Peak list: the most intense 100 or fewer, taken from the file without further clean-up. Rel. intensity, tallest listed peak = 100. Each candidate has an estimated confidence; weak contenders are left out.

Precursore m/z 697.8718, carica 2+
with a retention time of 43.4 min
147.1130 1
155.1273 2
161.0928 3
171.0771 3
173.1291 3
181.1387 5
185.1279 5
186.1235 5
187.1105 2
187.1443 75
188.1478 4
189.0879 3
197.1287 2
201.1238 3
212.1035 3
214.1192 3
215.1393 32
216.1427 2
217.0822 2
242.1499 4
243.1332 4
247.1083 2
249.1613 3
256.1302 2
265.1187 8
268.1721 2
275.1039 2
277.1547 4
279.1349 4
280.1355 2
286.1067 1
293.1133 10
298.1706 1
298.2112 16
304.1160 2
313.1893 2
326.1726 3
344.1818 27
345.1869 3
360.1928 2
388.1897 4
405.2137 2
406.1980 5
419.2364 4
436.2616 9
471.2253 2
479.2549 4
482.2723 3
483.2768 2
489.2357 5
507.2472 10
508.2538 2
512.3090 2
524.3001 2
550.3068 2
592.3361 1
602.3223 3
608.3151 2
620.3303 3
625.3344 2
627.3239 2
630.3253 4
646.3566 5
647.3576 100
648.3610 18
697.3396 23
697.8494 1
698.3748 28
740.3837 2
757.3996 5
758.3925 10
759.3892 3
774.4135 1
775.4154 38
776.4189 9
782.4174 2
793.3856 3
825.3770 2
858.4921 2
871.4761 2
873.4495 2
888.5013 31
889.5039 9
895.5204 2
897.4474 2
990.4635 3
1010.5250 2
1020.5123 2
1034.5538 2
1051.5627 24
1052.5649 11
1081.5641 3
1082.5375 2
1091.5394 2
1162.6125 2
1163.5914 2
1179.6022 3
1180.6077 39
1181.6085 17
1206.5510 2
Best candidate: TIEYLQPNPASR[+6.0201]
Confidence in the match: very strong
Mass error: -0.5 ppm | Explained intensity: 75% | Bonds covered: 9 of 11 | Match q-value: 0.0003
Fragment ions: [(181.14, "y1"), (187.14, "a2"), (188.15, "a2+i"), (197.13, "b2-H2O"), (212.10, "int. PN"), (215.14, "b2"), (216.14, "b2+i"), (242.15, "int. LQ"), (243.13, "int. IE"), (249.16, "int. YL-CO"), (256.13, "int. PAS"), (265.12, "int. EY-CO"), (268.17, "y2"), (275.10, "int. EY-H2O"), (277.15, "int. YL"), (293.11, "int. EY"), (326.17, "b3-H2O"), (344.18, "b3"), (345.19, "b3+i"), (388.19, "int. IEY-H2O"), (405.21, "int. YLQ"), (406.20, "int. IEY"), (419.24, "y4-NH3"), (436.26, "y4"), (489.24, "b4-H2O"), (507.25, "b4"), (508.25, "b4+i"), (550.31, "y5"), (592.34, "a5"), (602.32, "b5-H2O"), (620.33, "b5"), (630.33, "y6-NH3"), (647.36, "y6"), (648.36, "y6+i"), (757.40, "y7-H2O"), (758.39, "y7-NH3"), (759.39, "y7-NH3+i"), (775.42, "y7"), (776.42, "y7+i"), (871.48, "y8-NH3"), (888.50, "y8"), (889.50, "y8+i"), (1051.56, "y9"), (1052.56, "y9+i"), (1180.61, "y10"), (1181.61, "y10+i")]

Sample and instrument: Source organism: Homo sapiens. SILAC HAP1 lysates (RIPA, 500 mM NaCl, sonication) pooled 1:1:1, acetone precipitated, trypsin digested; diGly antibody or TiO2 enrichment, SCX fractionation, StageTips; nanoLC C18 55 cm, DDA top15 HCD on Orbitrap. Experimental condition: strain: HAP1; material: cells; dose: 5 µM; time: 4 hours; extract: diGly (ubiquitin remnant) peptide enrichment. The peptides result from digestion with trypsin. The instrument was Q Exactive Plus, and the fragmentation method was HCD.